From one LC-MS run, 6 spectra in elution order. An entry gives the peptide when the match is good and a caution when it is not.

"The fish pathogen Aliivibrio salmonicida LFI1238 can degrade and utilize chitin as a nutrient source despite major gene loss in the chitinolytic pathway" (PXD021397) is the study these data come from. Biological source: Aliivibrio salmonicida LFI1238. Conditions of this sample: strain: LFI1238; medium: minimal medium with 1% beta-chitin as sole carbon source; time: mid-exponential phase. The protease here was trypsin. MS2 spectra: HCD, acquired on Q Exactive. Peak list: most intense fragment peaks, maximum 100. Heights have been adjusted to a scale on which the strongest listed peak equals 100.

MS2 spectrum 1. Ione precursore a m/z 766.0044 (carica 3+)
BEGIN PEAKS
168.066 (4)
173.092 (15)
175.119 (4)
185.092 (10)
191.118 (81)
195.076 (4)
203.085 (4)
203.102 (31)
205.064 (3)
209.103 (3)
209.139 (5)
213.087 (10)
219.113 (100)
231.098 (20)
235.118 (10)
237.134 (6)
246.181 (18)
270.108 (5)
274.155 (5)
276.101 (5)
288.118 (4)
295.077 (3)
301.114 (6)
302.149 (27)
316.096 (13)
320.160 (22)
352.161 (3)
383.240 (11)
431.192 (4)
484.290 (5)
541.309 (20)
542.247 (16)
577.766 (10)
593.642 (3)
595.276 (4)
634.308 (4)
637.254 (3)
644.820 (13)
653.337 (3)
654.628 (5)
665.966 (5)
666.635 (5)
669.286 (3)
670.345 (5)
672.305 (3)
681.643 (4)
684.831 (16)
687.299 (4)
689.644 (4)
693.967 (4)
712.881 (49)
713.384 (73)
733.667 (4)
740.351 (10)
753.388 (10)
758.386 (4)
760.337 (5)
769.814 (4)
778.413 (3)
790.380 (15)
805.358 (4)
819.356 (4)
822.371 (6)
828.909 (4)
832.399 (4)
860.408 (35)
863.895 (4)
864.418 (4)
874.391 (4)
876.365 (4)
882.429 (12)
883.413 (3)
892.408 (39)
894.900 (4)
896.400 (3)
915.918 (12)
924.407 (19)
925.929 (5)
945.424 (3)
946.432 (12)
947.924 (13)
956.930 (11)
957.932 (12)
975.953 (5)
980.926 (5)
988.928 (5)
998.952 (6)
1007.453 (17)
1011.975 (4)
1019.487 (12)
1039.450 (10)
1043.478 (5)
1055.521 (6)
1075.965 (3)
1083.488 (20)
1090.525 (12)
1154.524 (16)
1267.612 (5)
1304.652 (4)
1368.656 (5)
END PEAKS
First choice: FATEGMM[Dioxidation]QTLAHEM[Oxidation]EGTHVK
Conf.: 0.60
Other candidates: FATEGM[Dioxidation]MQTLAHEM[Oxidation]EGTHVK (confidence 0.30)
The fragments leave the site open.
Measured neutral mass: 2294.991 Da
Fragment annotation, assuming the first: 219.113 = b2, 191.118 = a2, 892.408 = y16-CH4SO^2, 203.102 = int TE-CO, 302.149 = b3-H2O, 320.160 = b3, 1083.488 = y9, 231.098 = int TE, 541.309 = y5, 924.407 = y16^2, 246.181 = y2, 1007.453 = y18-CH4SO^2, 542.247 = y9^2, 1154.524 = y10, 684.831 = y12^2, 173.092 = int AT, 946.432 = y8, 882.429 = y8-CH4SO, 1090.525 = y10-CH4SO, 1019.487 = y9-CH4SO, 956.930 = y17-CH4SO^2, 383.240 = y3, 1039.450 = y18^2, 577.766 = y10^2, 753.388 = y7-CH4SO, 213.087 = int TE-H2O, 740.351 = y13-NH3^2, 237.134 = int HV, 760.337 = precursor-NH3^3, 1368.656 = y12, 484.290 = y4, 988.928 = y17^2, 1267.612 = y11, 209.139 = int HV-CO, 670.345 = y6, 270.108 = int TEG-H2O, 634.308 = y11^2, 431.192 = b4-H2O, 1304.652 = y12-CH4SO, 288.118 = int TEG, 295.077 = int MM[Dioxidation], 209.103 = int AH

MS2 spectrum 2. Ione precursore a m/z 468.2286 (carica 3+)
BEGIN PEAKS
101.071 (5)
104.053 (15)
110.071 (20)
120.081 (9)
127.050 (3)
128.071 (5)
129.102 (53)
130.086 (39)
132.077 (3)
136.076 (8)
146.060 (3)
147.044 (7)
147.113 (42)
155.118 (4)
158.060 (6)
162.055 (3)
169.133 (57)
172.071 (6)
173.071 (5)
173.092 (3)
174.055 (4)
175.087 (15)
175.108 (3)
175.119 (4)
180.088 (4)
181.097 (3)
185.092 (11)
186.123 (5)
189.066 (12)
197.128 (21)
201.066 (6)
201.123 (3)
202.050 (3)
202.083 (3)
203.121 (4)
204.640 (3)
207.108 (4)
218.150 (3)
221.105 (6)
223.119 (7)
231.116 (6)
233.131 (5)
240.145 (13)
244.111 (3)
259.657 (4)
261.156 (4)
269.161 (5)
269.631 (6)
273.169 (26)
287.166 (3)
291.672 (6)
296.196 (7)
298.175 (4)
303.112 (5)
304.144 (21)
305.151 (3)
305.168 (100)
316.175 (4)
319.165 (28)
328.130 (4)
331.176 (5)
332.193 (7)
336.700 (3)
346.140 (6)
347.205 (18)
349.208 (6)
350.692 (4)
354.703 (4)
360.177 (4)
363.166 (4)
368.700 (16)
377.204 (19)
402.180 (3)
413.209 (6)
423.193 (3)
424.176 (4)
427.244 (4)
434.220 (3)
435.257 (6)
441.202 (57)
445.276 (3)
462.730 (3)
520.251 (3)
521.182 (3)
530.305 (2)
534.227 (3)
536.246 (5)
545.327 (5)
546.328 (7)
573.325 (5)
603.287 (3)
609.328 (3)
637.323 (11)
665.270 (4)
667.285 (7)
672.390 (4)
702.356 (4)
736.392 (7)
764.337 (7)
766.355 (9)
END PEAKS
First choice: M[Oxidation]RHPVVMGNW[Dioxidation]K
Conf.: 0.85
Molecular formula: C60H95N19O16S2
Matched intensity: 44%
Measured neutral mass: 1401.664 Da
Fragment annotation: 441.202 = b3, 129.102 = y1-H2O, 147.113 = y1, 130.086 = y1-NH3, 319.165 = b5^2, 304.144 = b2, 110.071 = immonium H, 377.204 = b3-CH4SO, 368.700 = b6^2, 104.053 = immonium M, 240.145 = b2-CH4SO, 637.323 = b5, 766.355 = y6, 667.285 = y5, 296.196 = int PVV, 736.392 = b6, 269.631 = b4^2, 221.105 = b3^2, 413.209 = a3, 303.112 = int MGN, 536.246 = y4, 573.325 = b5-CH4SO, 672.390 = b6-CH4SO, 424.176 = b3-NH3, 423.193 = b3-H2O, 434.220 = b7^2, 521.182 = int MGNW[Dioxidation], 609.328 = a5, 462.730 = b8^2, 402.180 = int VMGN

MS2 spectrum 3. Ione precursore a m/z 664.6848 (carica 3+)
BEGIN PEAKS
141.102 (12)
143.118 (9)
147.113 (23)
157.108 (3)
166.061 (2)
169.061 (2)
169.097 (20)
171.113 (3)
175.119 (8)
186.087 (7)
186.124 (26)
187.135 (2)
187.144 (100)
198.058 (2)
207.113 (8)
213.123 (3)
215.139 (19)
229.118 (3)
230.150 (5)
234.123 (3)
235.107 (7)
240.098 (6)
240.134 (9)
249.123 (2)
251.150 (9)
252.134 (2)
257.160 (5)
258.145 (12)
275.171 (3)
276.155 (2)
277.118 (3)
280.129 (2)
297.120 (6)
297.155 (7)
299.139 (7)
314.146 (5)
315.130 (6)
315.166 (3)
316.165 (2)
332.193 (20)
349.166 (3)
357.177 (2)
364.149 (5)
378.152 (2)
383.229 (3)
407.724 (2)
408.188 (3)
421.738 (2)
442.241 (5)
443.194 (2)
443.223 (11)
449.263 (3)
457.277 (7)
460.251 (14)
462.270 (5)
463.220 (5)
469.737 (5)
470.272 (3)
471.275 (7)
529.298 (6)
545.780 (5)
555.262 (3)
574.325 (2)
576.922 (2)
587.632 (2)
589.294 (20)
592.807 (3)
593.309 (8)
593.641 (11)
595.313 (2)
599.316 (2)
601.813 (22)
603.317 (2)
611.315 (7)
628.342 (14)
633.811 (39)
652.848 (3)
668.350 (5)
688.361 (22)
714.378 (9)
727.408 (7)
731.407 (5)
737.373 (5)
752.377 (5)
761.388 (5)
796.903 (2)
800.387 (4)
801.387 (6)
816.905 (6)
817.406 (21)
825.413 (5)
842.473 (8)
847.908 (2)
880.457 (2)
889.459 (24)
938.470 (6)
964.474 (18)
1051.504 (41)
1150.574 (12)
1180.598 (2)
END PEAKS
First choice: TLK[Carbamidomethyl]EGQKVSFEVEQGQK
Conf.: 0.60
Other candidates: TLKEGQK[Carbamidomethyl]VSFEVEQGQK (confidence 0.10); TLKE[Carbamidomethyl]GQKVSFEVEQGQK (confidence 0.05)
The fragments leave the site open.
Measured neutral mass: 1991.033 Da
Fragment annotation, assuming the first: 187.144 = a2, 1051.504 = y9, 889.459 = y15^2, 147.113 = y1, 688.361 = y6, 817.406 = y7, 332.193 = y3, 589.294 = y5, 215.139 = b2, 964.474 = y8, 460.251 = y4, 258.145 = y2-NH3, 1150.574 = y10, 443.223 = y4-NH3, 593.641 = y15^3+i, 714.378 = b6, 207.113 = int SF-CO, 593.309 = y15^3, 842.473 = b7, 471.275 = b8^2, 186.087 = int GQ, 235.107 = int SF, 315.130 = int EGQ, 529.298 = b4, 297.120 = int EGQ-H2O, 314.146 = int QGQ, 462.270 = b8-H2O^2, 442.241 = y4-H2O, 463.220 = int VSFE, 364.149 = int SFE, 257.160 = y2-H2O, 315.166 = y3-NH3, 229.118 = int EV, 277.118 = int FE, 652.848 = b11^2, 275.171 = y2, 383.229 = b3-NH3, 880.457 = y15-H2O^2, 249.123 = int FE-CO, 357.177 = int VEQ, 421.738 = b7^2, 796.903 = y14^2

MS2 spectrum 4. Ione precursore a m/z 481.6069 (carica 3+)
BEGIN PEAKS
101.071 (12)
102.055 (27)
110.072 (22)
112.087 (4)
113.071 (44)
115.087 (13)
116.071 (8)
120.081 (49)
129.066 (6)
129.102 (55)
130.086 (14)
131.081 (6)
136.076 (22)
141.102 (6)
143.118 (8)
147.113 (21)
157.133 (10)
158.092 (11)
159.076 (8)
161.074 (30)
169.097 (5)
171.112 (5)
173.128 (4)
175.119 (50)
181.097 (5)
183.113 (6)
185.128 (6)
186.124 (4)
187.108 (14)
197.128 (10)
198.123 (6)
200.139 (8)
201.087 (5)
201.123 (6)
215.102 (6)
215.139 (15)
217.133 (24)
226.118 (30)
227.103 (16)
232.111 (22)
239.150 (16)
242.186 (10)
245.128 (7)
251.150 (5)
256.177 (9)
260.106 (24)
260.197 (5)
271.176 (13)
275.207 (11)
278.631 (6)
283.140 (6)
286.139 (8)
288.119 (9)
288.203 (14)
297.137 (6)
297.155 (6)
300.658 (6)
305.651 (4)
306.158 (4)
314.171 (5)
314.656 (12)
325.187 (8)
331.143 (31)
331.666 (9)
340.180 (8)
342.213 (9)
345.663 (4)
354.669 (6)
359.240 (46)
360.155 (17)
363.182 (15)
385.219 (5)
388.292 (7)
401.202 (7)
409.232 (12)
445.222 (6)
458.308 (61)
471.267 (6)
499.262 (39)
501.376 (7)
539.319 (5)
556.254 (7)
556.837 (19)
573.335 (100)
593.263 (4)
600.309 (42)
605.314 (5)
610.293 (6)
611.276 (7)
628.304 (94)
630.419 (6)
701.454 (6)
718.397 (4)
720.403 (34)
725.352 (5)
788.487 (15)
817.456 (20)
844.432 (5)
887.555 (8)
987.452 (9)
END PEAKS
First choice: [Carbamidomethyl]-MAAPQVSAEILKK
Conf.: 0.70
Measured neutral mass: 1441.799 Da
Fragment annotation: 129.102 = y1-H2O, 331.143 = b3, 161.074 = a1, 102.055 = immonium E, 260.106 = b2, 232.111 = a2, 147.113 = y1, 556.837 = y10^2, 788.487 = y7, 130.086 = y1-NH3, 101.071 = immonium Q, 275.207 = y2, 887.555 = y8, 501.376 = y4, 556.254 = b5, 388.292 = y3, 701.454 = y6, 630.419 = y5

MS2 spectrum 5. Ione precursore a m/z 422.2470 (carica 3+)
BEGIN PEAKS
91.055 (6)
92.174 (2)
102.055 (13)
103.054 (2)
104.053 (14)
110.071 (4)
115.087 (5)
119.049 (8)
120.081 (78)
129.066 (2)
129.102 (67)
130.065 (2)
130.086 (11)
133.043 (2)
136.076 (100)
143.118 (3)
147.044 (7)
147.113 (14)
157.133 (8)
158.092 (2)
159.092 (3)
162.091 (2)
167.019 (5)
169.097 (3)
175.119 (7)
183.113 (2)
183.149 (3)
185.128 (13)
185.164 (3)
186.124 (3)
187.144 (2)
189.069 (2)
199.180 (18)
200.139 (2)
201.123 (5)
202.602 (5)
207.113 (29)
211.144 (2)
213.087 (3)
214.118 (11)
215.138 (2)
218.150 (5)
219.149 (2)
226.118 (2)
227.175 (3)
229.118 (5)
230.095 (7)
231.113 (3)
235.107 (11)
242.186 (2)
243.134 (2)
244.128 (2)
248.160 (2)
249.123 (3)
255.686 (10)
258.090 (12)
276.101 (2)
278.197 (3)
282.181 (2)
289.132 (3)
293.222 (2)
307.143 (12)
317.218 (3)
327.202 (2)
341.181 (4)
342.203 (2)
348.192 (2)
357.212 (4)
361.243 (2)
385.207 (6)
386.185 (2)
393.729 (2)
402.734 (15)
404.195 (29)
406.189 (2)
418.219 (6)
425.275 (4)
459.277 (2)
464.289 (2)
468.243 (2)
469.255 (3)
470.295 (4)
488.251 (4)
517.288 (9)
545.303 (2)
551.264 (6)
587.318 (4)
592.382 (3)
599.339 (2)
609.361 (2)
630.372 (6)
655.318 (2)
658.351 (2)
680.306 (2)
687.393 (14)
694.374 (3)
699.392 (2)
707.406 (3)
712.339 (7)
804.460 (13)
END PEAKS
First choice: YALIPN[Deamidated]KFVAK
Conf.: 0.98
Molecular formula: C62H97N13O15
Matched intensity: 50%
Measured neutral mass: 1263.719 Da
Fragment annotation: 136.076 = immonium Y, 120.081 = immonium F, 129.102 = y1-H2O, 207.113 = a2, 402.734 = y7^2, 147.113 = y1, 804.460 = y7, 235.107 = b2, 130.086 = y1-NH3, 201.123 = y2-NH3, 218.150 = y2, 587.318 = int PN[Deamidated]KFV, 488.251 = int PN[Deamidated]KF, 341.181 = int PN[Deamidated]K, 592.382 = y5, 317.218 = y3, 707.406 = y6, 658.351 = int PN[Deamidated]KFVA, 464.289 = y4, 459.277 = y8^2, 200.139 = y2-H2O, 348.192 = b3

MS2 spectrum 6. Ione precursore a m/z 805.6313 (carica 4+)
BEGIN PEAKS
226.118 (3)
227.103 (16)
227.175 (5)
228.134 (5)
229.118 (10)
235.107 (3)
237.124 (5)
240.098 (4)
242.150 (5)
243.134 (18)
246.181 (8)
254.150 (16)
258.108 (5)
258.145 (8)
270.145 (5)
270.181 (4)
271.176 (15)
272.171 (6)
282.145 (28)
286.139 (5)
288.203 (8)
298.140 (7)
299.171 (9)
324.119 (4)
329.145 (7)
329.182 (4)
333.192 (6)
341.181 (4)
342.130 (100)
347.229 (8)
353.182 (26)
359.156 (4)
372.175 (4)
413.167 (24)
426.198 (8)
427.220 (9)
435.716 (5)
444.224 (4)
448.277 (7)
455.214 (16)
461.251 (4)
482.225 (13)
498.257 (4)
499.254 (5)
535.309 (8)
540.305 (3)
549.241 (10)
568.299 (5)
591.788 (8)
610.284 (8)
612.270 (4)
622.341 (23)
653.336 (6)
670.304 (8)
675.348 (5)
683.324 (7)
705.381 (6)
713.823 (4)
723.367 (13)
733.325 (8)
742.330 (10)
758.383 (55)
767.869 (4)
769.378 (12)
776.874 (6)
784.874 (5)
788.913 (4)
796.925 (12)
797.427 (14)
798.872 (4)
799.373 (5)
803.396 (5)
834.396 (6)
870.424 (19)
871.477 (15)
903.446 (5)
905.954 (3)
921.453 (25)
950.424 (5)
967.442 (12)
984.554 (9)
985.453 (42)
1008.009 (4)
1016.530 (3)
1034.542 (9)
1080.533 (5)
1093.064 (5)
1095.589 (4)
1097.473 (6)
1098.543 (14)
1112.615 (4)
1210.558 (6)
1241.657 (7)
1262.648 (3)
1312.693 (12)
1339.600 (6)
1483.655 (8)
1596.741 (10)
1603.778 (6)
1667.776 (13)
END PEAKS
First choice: LEEFRQMM[Dioxidation]IESGIAPEDLLDTM[Oxidation]SSTTVK
Conf.: 0.50
Other candidates: LEEFRQM[Dioxidation]MIESGIAPEDLLDTM[Oxidation]SSTTVK (confidence 0.35)
The fragments leave the site open.
Measured neutral mass: 3218.496 Da
Fragment annotation, assuming the first: 342.130 = int PED, 985.453 = y9, 921.453 = y9-CH4SO, 413.167 = int APED, 622.341 = y6, 870.424 = y8, 243.134 = b2, 455.214 = int PEDL, 1098.543 = y10, 1667.776 = b14, 769.378 = y7, 967.442 = y9-H2O, 1596.741 = b13, 549.241 = b8^2, 742.330 = b12^2, 1034.542 = y10-CH4SO, 535.309 = y5, 1483.655 = b12, 258.145 = int SGI, 733.325 = b12-H2O^2, 246.181 = y2, 670.304 = b10^2, 347.229 = y3, 683.324 = int PEDLLD, 448.277 = y4, 298.140 = int APE, 1097.473 = b8, 1210.558 = b9, 1339.600 = b10, 776.874 = y14^2, 834.396 = b14^2, 705.381 = y7-CH4SO, 435.716 = y8^2, 242.150 = int GIA, 568.299 = int PEDLL, 675.348 = b5, 1080.533 = y10-H2O, 799.373 = b13^2+i, 372.175 = b3, 713.823 = b11^2, 767.869 = y14-H2O^2, 329.182 = int SGIA, 798.872 = b13^2, 324.119 = int PED-H2O, 1262.648 = y12-CH4SO